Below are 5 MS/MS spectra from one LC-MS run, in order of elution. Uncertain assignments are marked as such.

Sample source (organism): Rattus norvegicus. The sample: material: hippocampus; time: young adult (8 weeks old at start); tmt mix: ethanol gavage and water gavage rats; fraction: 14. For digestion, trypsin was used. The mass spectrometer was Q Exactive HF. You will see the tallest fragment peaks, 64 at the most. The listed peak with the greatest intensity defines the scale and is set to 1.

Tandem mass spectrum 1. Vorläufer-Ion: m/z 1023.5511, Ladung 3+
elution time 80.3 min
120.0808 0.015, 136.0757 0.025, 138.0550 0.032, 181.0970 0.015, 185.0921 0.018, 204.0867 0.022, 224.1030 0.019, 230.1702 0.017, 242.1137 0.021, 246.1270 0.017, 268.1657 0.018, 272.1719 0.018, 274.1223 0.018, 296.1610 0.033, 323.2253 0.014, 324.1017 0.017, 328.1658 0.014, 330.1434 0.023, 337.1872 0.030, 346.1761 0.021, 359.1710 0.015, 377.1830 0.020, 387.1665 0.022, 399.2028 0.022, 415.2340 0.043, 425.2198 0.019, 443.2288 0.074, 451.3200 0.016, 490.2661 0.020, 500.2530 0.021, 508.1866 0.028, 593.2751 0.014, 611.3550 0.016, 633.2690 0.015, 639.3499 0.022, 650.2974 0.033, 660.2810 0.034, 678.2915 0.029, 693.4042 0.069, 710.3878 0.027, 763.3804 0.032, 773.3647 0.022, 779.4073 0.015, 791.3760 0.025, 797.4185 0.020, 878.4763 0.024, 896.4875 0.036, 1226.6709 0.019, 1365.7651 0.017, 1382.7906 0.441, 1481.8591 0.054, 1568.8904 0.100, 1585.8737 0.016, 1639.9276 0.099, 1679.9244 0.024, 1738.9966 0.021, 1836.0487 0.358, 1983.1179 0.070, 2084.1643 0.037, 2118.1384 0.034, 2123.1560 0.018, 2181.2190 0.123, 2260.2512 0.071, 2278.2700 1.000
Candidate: IGPSYC[Carbamidomethyl]LPPTFPVASVPC[Carbamidomethyl]K[TMTpro]PGGPIPR
Confidence: confident, 99%
Could also be: none found
Modified residues: carbamidomethylation on C6, carbamidomethylation on C18 and a TMTpro tag on K19; Chemical formula: C135[13C]7H223N33[15N]2O36S2; Error: +0.1 ppm; Intensity explained: 85%; Protein: Phosphoribosylformylglycinamidine synthase (Pfas, D4AB17)
What each peak is:
120.0808 0.015 (imm(F)), 136.0757 0.025 (imm(Y)), 138.0550 0.032 (unknown), 181.0970 0.015 (unknown), 185.0921 0.018 (int(PS)), 204.0867 0.022 (unknown), 224.1030 0.019 (int(GPS-H2O)), 230.1702 0.017 (unknown), 242.1137 0.021 (int(GPS)), 246.1270 0.017 (int(C[Carbamidomethyl]L-CO)), 268.1657 0.018 (b3), 272.1719 0.018 (y2), 274.1223 0.018 (int(C[Carbamidomethyl]L)), 296.1610 0.033 (int(PPT)), 323.2253 0.014 (unknown), 324.1017 0.017 (int(YC[Carbamidomethyl])), 328.1658 0.014 (int(PTF-H2O)), 330.1434 0.023 (unknown), 337.1872 0.030 (b4-H2O), 346.1761 0.021 (int(PTF)), 359.1710 0.015 (unknown), 377.1830 0.020 (unknown), 387.1665 0.022 (unknown), 399.2028 0.022 (unknown), 415.2340 0.043 (int(FPVA)), 425.2198 0.019 (unknown), 443.2288 0.074 (int(PPTF)), 451.3200 0.016 (unknown), 490.2661 0.020 (unknown), 500.2530 0.021 (b5-H2O), 508.1866 0.028 (int(PSYC[Carbamidomethyl])), 593.2751 0.014 (unknown), 611.3550 0.016 (unknown), 633.2690 0.015 (unknown), 639.3499 0.022 (int(PPTFPV)), 650.2974 0.033 (a6), 660.2810 0.034 (b6-H2O), 678.2915 0.029 (b6), 693.4042 0.069 (y7), 710.3878 0.027 (unknown), 763.3804 0.032 (a7), 773.3647 0.022 (b7-H2O), 779.4073 0.015 (unknown), 791.3760 0.025 (b7), 797.4185 0.020 (unknown), 878.4763 0.024 (unknown), 896.4875 0.036 (unknown), 1226.6709 0.019 (unknown), 1365.7651 0.017 (y10-NH3), 1382.7906 0.441 (y10), 1481.8591 0.054 (y11), 1568.8904 0.100 (y12), 1585.8737 0.016 (unknown), 1639.9276 0.099 (y13), 1679.9244 0.024 (unknown), 1738.9966 0.021 (y14), 1836.0487 0.358 (y15), 1983.1179 0.070 (y16), 2084.1643 0.037 (y17), 2118.1384 0.034 (unknown), 2123.1560 0.018 (unknown), 2181.2190 0.123 (y18), 2260.2512 0.071 (y19-H2O), 2278.2700 1.000 (y19)

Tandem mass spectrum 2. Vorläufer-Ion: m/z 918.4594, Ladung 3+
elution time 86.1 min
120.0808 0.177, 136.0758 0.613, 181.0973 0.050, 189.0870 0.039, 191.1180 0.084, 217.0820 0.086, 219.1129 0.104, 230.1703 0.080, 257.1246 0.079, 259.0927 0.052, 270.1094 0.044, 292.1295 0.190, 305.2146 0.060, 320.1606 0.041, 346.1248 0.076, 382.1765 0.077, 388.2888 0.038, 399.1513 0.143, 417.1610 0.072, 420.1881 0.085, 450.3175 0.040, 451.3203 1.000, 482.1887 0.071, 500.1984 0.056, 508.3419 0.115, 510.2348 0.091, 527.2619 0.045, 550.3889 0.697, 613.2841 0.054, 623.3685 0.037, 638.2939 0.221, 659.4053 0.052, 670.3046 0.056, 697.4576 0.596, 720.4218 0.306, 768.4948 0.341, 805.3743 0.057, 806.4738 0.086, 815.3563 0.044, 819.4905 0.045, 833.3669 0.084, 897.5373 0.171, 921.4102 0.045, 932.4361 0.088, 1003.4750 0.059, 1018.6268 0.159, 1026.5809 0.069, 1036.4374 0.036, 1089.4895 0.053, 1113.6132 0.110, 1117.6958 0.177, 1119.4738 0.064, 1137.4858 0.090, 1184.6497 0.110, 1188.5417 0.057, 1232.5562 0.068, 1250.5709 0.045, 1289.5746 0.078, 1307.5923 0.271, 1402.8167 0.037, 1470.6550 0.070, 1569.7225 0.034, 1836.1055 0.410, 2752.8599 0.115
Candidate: AFYQQPDADTIGYVASEEAFVK[TMTpro]
Confidence: confident, 99%
Could also be: none found
Modified residues: a TMTpro tag on K22; Chemical formula: C120[13C]7H186N26[15N]2O40; Error: +0.3 ppm; Intensity explained: 72%; Protein: Clathrin light chain B (Cltb, P08082)
What each peak is:
120.0808 0.177 (imm(F)), 136.0758 0.613 (imm(Y)), 181.0973 0.050 (unknown), 189.0870 0.039 (int(DT-CO)), 191.1180 0.084 (a2), 217.0820 0.086 (int(DT)), 219.1129 0.104 (b2), 230.1703 0.080 (unknown), 257.1246 0.079 (int(QQ)), 259.0927 0.052 (int(EE)), 270.1094 0.044 (unknown), 292.1295 0.190 (int(YQ)), 305.2146 0.060 (tag ion), 320.1606 0.041 (int(GYV)), 346.1248 0.076 (int(SEE)), 382.1765 0.077 (b3), 388.2888 0.038 (unknown), 399.1513 0.143 (int(PDAD)), 417.1610 0.072 (int(ASEE)), 420.1881 0.085 (int(YQQ)), 450.3175 0.040 (unknown), 451.3203 1.000 (y1), 482.1887 0.071 (unknown), 500.1984 0.056 (int(PDADT)), 508.3419 0.115 (unknown), 510.2348 0.091 (b4), 527.2619 0.045 (unknown), 550.3889 0.697 (y2), 613.2841 0.054 (int(PDADTI)), 623.3685 0.037 (unknown), 638.2939 0.221 (b5), 659.4053 0.052 (unknown), 670.3046 0.056 (unknown), 697.4576 0.596 (y3), 720.4218 0.306 (unknown), 768.4948 0.341 (y4), 805.3743 0.057 (unknown), 806.4738 0.086 (unknown), 815.3563 0.044 (unknown), 819.4905 0.045 (unknown), 833.3669 0.084 (unknown), 897.5373 0.171 (y5), 921.4102 0.045 (b8), 932.4361 0.088 (unknown), 1003.4750 0.059 (unknown), 1018.6268 0.159 (unknown), 1026.5809 0.069 (y6), 1036.4374 0.036 (b9), 1089.4895 0.053 (unknown), 1113.6132 0.110 (y7), 1117.6958 0.177 (unknown), 1119.4738 0.064 (b10-H2O), 1137.4858 0.090 (b10), 1184.6497 0.110 (y8), 1188.5417 0.057 (unknown), 1232.5562 0.068 (b11-H2O), 1250.5709 0.045 (b11), 1289.5746 0.078 (b12-H2O), 1307.5923 0.271 (b12), 1402.8167 0.037 (unknown), 1470.6550 0.070 (b13), 1569.7225 0.034 (b14), 1836.1055 0.410 (unknown), 2752.8599 0.115 (unknown)

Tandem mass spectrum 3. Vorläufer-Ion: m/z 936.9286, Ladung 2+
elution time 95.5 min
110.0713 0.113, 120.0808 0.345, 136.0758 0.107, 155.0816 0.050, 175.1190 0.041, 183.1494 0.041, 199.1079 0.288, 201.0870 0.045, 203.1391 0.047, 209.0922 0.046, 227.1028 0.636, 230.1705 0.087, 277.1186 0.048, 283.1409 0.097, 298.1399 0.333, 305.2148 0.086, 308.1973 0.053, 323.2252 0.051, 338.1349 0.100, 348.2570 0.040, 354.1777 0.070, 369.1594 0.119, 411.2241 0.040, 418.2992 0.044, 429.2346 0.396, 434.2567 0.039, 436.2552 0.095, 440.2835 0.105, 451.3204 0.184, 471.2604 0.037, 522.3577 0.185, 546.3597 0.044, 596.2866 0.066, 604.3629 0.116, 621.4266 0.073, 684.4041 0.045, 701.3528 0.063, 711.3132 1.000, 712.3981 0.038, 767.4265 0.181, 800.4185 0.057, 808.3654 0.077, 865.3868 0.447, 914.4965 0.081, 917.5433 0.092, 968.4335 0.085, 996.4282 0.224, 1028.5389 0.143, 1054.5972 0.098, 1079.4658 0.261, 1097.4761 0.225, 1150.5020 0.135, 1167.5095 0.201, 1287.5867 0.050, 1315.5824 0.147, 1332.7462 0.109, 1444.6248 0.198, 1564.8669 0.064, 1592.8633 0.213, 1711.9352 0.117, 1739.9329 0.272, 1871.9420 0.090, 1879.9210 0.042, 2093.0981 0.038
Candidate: [TMTpro]-MC[Carbamidomethyl]DPGMTAFEPEAL
Confidence: confident, 99%
Could also be: none found
Modified residues: a TMTpro tag on the N-terminus and carbamidomethylation on C2; Chemical formula: C74[13C]7H126N16[15N]2O26S3; Error: -0.1 ppm; Intensity explained: 59%; Protein: Calcium/calmodulin-dependent protein kinase type II subunit alpha (Camk2a, P11275)
What each peak is:
110.0713 0.113 (unknown), 120.0808 0.345 (imm(F)), 136.0758 0.107 (unknown), 155.0816 0.050 (int(PG)), 175.1190 0.041 (unknown), 183.1494 0.041 (unknown), 199.1079 0.288 (int(EP-CO)), 201.0870 0.045 (int(EA)), 203.1391 0.047 (y2), 209.0922 0.046 (int(EP-H2O)), 227.1028 0.636 (int(EP)), 230.1705 0.087 (unknown), 277.1186 0.048 (int(FE)), 283.1409 0.097 (unknown), 298.1399 0.333 (int(PEA)), 305.2148 0.086 (tag ion), 308.1973 0.053 (unknown), 323.2252 0.051 (unknown), 338.1349 0.100 (unknown), 348.2570 0.040 (unknown), 354.1777 0.070 (unknown), 369.1594 0.119 (unknown), 411.2241 0.040 (y4-H2O), 418.2992 0.044 (unknown), 429.2346 0.396 (y4), 434.2567 0.039 (unknown), 436.2552 0.095 (b1), 440.2835 0.105 (unknown), 451.3204 0.184 (unknown), 471.2604 0.037 (unknown), 522.3577 0.185 (unknown), 546.3597 0.044 (unknown), 596.2866 0.066 (b2), 604.3629 0.116 (unknown), 621.4266 0.073 (unknown), 684.4041 0.045 (unknown), 701.3528 0.063 (unknown), 711.3132 1.000 (b3), 712.3981 0.038 (unknown), 767.4265 0.181 (unknown), 800.4185 0.057 (unknown), 808.3654 0.077 (b4), 865.3868 0.447 (b5), 914.4965 0.081 (unknown), 917.5433 0.092 (unknown), 968.4335 0.085 (a6), 996.4282 0.224 (b6), 1028.5389 0.143 (unknown), 1054.5972 0.098 (unknown), 1079.4658 0.261 (b7-H2O), 1097.4761 0.225 (b7), 1150.5020 0.135 (b8-H2O), 1167.5095 0.201 (unknown), 1287.5867 0.050 (a9), 1315.5824 0.147 (b9), 1332.7462 0.109 (unknown), 1444.6248 0.198 (b10), 1564.8669 0.064 (unknown), 1592.8633 0.213 (unknown), 1711.9352 0.117 (unknown), 1739.9329 0.272 (unknown), 1871.9420 0.090 (unknown), 1879.9210 0.042 (unknown), 2093.0981 0.038 (unknown)

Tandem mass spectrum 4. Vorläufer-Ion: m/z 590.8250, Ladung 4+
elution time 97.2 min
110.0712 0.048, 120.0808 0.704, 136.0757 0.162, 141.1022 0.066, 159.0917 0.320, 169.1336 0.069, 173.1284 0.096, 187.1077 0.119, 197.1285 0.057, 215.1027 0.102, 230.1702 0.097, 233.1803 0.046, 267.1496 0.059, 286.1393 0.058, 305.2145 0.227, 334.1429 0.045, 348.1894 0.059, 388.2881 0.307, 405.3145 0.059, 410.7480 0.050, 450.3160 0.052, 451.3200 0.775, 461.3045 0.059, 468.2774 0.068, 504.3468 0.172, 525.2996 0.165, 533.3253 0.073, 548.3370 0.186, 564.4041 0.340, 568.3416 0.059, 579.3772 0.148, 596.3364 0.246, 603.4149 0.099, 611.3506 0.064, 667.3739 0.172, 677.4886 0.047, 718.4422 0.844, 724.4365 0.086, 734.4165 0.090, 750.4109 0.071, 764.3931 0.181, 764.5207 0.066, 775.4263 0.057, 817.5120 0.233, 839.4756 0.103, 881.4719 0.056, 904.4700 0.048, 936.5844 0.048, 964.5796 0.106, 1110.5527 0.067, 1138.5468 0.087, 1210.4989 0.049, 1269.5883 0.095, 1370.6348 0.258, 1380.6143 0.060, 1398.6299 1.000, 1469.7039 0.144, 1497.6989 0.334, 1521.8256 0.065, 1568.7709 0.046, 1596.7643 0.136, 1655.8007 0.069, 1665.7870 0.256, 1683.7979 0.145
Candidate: unidentified

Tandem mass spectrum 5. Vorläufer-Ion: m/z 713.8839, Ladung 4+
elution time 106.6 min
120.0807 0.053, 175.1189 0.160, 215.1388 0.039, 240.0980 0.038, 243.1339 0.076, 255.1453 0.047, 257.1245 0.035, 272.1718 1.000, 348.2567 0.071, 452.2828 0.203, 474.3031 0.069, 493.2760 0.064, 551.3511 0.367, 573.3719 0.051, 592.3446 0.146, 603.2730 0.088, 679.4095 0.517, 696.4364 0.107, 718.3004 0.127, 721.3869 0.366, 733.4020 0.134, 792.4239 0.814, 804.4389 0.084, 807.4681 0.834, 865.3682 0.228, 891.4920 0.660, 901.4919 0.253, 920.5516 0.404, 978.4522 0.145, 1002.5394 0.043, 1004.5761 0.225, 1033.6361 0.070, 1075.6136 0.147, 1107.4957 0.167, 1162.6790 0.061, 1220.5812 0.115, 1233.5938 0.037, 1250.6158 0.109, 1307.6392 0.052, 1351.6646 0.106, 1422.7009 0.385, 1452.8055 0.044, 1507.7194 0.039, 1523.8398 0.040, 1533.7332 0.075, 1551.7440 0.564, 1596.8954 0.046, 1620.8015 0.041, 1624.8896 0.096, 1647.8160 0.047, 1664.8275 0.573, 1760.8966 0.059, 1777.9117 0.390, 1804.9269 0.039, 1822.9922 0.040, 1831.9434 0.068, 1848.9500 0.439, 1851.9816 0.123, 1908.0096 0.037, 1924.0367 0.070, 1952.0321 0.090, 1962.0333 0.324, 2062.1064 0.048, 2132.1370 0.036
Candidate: [TMTpro]-MGVEAVLALLEATPETPAC[Carbamidomethyl]VVSLR, carrying a sodium ion in place of a proton (+21.982 Da) at an undetermined site
Confidence: probable, 90%
Could also be: none found
Protein: ATP-dependent 6-phosphofructokinase, platelet type (Pfkp, P47860)
What each peak is:
120.0807 0.053 (unknown), 175.1189 0.160 (y1), 215.1388 0.039 (unknown), 240.0980 0.038 (unknown), 243.1339 0.076 (unknown), 255.1453 0.047 (unknown), 257.1245 0.035 (unknown), 272.1718 1.000 (unknown), 348.2567 0.071 (unknown), 452.2828 0.203 (unknown), 474.3031 0.069 (y4), 493.2760 0.064 (b2), 551.3511 0.367 (unknown), 573.3719 0.051 (y5), 592.3446 0.146 (b3), 603.2730 0.088 (unknown), 679.4095 0.517 (unknown), 696.4364 0.107 (unknown), 718.3004 0.127 (unknown), 721.3869 0.366 (b4), 733.4020 0.134 (y6), 792.4239 0.814 (b5), 804.4389 0.084 (y7), 807.4681 0.834 (unknown), 865.3682 0.228 (unknown), 891.4920 0.660 (b6), 901.4919 0.253 (y8), 920.5516 0.404 (unknown), 978.4522 0.145 (unknown), 1002.5394 0.043 (y9), 1004.5761 0.225 (b7), 1033.6361 0.070 (unknown), 1075.6136 0.147 (b8), 1107.4957 0.167 (unknown), 1162.6790 0.061 (unknown), 1220.5812 0.115 (unknown), 1233.5938 0.037 (unknown), 1250.6158 0.109 (unknown), 1307.6392 0.052 (unknown), 1351.6646 0.106 (unknown), 1422.7009 0.385 (unknown), 1452.8055 0.044 (b11), 1507.7194 0.039 (unknown), 1523.8398 0.040 (b12), 1533.7332 0.075 (y14-H2O), 1551.7440 0.564 (y14), 1596.8954 0.046 (a13), 1620.8015 0.041 (unknown), 1624.8896 0.096 (b13), 1647.8160 0.047 (unknown), 1664.8275 0.573 (y15), 1760.8966 0.059 (y16-NH3), 1777.9117 0.390 (y16), 1804.9269 0.039 (unknown), 1822.9922 0.040 (unknown), 1831.9434 0.068 (unknown), 1848.9500 0.439 (y17), 1851.9816 0.123 (unknown), 1908.0096 0.037 (unknown), 1924.0367 0.070 (a16), 1952.0321 0.090 (b16), 1962.0333 0.324 (y18), 2062.1064 0.048 (unknown), 2132.1370 0.036 (y20)